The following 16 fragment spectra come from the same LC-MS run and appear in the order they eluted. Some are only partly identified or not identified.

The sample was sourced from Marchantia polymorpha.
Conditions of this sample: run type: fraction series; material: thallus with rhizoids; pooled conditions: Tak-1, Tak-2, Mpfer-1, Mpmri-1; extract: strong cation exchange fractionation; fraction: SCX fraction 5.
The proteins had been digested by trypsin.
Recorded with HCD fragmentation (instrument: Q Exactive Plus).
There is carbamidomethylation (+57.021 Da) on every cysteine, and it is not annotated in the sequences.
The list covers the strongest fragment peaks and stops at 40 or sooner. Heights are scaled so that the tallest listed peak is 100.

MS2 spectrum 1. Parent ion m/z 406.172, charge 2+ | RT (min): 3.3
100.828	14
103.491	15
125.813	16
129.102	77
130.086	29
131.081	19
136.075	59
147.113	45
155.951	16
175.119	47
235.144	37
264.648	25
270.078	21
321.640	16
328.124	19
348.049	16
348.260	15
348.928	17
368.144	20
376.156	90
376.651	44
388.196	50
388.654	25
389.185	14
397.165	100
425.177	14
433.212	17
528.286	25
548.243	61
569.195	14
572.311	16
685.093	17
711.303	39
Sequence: no confident match

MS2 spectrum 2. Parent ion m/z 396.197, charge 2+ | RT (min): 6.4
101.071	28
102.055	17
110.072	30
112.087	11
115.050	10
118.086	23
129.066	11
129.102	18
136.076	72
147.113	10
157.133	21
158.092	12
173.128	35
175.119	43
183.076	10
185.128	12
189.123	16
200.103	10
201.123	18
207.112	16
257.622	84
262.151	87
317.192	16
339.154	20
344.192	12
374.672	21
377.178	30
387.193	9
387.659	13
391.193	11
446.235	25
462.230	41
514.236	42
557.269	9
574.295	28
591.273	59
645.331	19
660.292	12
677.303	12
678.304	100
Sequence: ISEAESR
ID confidence: 0.60
Not ruled out: LSEAESR, 0.35
I/L variants: identical fragment masses.
What each peak is, taking the likeliest candidate:
175.12	y1 +R
262.15	y2 +S
391.19	y3 +E
462.23	y4 +A
591.27	y5 +E
678.30	y6 +S
201.12	b2 +IS
158.09	y1-17
660.29	y6-18
173.13	a2
387.19	precursor-18^2
102.06	imm. E
112.09	imm. R-17

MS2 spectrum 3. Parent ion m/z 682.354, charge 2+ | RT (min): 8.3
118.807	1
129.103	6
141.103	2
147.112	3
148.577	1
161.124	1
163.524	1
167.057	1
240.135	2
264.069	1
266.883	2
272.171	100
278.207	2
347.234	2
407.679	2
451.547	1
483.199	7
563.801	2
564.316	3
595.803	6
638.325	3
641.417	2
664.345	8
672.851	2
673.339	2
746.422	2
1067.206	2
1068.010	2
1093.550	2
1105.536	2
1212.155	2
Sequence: none found

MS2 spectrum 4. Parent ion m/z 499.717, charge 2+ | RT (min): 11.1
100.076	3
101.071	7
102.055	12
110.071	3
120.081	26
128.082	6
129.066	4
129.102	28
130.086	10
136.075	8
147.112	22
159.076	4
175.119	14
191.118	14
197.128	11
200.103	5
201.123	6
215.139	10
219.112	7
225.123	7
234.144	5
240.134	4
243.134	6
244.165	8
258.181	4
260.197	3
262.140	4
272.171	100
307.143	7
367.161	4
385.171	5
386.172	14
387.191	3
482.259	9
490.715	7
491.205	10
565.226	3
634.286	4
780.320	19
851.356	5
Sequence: FASQEECK
ID confidence: 0.90
Modified residues: only the fixed ones
What each peak is:
147.11	y1 +K
307.14	y2 +C
565.23	y4 +EE
780.32	y6 +SQ
851.36	y7 +A
219.11	b2 +FA
129.10	y1-18
130.09	y1-17
191.12	a2
490.72	precursor-18^2
491.21	precursor-17^2
101.07	imm. Q
102.06	imm. E
120.08	imm. F

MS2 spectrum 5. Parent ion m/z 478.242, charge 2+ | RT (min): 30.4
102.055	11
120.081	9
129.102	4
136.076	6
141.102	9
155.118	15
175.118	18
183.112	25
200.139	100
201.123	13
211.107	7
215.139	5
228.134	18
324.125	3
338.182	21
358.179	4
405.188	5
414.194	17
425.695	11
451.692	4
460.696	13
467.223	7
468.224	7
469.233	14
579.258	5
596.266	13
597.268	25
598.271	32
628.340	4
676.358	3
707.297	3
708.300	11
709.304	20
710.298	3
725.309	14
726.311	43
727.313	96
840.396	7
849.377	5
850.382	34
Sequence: not identified

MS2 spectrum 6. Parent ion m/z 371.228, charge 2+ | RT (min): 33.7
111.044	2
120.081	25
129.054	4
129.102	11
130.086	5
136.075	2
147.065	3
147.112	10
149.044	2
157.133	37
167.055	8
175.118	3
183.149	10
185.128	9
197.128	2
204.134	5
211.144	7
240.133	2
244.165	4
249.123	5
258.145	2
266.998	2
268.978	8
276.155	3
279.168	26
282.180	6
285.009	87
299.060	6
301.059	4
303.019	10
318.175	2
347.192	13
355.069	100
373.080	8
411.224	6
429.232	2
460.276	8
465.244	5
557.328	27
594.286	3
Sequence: ALPLAEK
ID confidence: 0.90
Modified residues: none
What each peak is:
147.11	y1 +K
276.16	y2 +E
347.19	y3 +A
460.28	y4 +L
557.33	y5 +P
279.17	y5^2
185.13	b2 +AL
282.18	b3 +P
129.10	y1-18
130.09	y1-17
258.15	y2-18
157.13	a2
411.22	int. PLAE

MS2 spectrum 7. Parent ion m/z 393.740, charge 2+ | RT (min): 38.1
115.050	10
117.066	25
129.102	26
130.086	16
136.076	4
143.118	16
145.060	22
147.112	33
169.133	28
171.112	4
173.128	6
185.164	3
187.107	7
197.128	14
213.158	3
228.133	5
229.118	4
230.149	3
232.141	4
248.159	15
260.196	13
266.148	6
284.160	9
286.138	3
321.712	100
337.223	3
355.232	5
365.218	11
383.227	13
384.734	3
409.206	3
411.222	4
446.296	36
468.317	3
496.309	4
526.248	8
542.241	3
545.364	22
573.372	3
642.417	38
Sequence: GSPVSVLK
ID confidence: 0.85
Not ruled out: other, 0.15
Modified residues: none
What each peak is:
147.11	y1 +K
260.20	y2 +L
446.30	y4 +SV
545.36	y5 +V
642.42	y6 +P
321.71	y6^2
145.06	b2 +GS
129.10	y1-18
130.09	y1-17
117.07	a2
384.73	precursor-18^2
169.13	int. PV-28
185.16	int. VL-28
187.11	int. VS
197.13	int. PV
213.16	int. VL
266.15	int. SPV-18
284.16	int. SPV
383.23	int. PVSV
496.31	int. PVSVL

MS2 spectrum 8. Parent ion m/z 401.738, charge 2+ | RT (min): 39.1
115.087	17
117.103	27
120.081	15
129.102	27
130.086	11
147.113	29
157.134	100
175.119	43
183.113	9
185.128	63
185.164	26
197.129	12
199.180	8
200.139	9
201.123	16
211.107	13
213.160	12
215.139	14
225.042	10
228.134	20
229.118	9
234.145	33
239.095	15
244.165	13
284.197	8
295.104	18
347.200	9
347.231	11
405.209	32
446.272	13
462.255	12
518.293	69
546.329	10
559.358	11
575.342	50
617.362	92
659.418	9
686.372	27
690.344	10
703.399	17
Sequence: VQLDISK
ID confidence: 0.98
Modified residues: none
What each peak is:
147.11	y1 +K
234.15	y2 +S
347.23	y3 +I
462.26	y4 +D
575.34	y5 +L
703.40	y6 +Q
228.13	b2 +VQ
129.10	y1-18
130.09	y1-17
686.37	y6-17
211.11	b2-17
200.14	a2

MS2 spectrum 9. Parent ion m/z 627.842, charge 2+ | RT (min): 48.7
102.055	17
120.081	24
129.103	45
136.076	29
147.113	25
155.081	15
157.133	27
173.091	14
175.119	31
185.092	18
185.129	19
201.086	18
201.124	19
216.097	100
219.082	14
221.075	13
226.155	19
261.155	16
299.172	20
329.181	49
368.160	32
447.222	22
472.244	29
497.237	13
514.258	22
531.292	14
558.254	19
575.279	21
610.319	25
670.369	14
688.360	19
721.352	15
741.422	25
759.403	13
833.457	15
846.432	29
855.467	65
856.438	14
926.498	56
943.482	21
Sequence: TNLANIPPASTR
ID confidence: 0.90
Modified residues: none
What each peak is:
175.12	y1 +R
531.29	y5
741.42	y7 +IP
855.47	y8 +N
926.50	y9 +A
216.10	b2 +TN
329.18	b3 +L
514.26	b5 +AN
497.24	b5-17
610.32	b6-17
299.17	int. NLA

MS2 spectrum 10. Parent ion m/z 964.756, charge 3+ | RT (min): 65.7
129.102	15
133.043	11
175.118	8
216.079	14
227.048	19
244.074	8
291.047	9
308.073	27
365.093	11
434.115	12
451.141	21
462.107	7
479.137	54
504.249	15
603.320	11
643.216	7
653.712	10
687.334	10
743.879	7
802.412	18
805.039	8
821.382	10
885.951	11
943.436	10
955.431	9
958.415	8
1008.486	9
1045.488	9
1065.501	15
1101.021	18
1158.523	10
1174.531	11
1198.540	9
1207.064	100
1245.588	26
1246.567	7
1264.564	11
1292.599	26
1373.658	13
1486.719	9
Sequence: unassigned

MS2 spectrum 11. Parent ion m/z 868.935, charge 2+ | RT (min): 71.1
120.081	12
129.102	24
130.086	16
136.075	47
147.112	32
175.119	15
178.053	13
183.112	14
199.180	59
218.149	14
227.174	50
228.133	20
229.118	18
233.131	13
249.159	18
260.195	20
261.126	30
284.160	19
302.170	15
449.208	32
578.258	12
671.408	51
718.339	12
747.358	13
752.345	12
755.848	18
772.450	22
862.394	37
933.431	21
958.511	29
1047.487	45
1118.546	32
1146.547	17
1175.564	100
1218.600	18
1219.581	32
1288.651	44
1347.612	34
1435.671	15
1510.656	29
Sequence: TSIM(ox)LGCGETPSQVIK
ID confidence: 0.98
Modified residues: oxidation on M4
What each peak is:
147.11	y1 +K
260.20	y2 +I
671.41	y6
772.45	y7 +T
958.51	y9 +GE
1118.55	y10 +C
1175.56	y11 +G
1288.65	y12 +L
1435.67	y13 +M(ox)
718.34	y13^2
302.17	b3 +TSI
449.21	b4 +M(ox)
129.10	y1-18
130.09	y1-17
284.16	b3-18
228.13	int. QV
233.13	int. IM(ox)-28
261.13	int. IM(ox)

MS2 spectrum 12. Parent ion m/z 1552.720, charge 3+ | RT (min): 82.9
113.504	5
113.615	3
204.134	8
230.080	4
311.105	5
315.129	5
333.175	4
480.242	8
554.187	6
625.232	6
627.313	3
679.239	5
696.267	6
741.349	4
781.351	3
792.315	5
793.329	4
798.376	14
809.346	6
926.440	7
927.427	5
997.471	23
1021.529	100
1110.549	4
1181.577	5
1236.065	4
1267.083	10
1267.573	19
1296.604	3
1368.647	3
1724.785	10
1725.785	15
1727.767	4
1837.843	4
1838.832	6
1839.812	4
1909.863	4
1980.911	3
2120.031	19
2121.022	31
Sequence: none found

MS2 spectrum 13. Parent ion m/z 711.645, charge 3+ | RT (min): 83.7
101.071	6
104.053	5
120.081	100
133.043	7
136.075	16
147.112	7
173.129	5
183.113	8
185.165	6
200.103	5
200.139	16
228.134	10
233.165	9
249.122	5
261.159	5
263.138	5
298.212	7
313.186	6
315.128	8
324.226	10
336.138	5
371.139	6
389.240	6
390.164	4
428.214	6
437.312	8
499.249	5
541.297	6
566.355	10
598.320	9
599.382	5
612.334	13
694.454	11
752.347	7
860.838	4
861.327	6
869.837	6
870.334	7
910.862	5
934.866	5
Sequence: none found

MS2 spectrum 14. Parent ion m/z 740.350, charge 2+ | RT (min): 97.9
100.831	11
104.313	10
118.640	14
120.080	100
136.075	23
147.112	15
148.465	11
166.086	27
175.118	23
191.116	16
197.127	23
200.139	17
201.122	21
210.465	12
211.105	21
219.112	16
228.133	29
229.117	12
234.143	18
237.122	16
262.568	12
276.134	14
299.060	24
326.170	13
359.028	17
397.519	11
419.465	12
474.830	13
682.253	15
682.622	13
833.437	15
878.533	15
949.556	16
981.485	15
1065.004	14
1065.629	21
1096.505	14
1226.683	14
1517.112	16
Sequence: unknown

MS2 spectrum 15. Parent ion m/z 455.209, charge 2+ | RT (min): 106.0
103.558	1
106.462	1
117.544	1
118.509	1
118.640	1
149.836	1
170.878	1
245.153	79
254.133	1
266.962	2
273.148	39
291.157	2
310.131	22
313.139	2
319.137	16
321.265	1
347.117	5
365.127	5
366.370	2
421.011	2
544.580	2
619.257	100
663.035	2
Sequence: no peptide assigned

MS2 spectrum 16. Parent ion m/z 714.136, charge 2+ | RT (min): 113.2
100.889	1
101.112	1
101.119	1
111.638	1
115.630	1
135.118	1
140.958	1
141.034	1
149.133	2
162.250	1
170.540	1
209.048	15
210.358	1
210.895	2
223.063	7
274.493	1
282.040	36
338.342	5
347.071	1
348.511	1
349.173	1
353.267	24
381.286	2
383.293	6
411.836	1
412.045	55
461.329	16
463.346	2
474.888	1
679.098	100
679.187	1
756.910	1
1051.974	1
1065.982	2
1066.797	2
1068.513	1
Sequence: not identified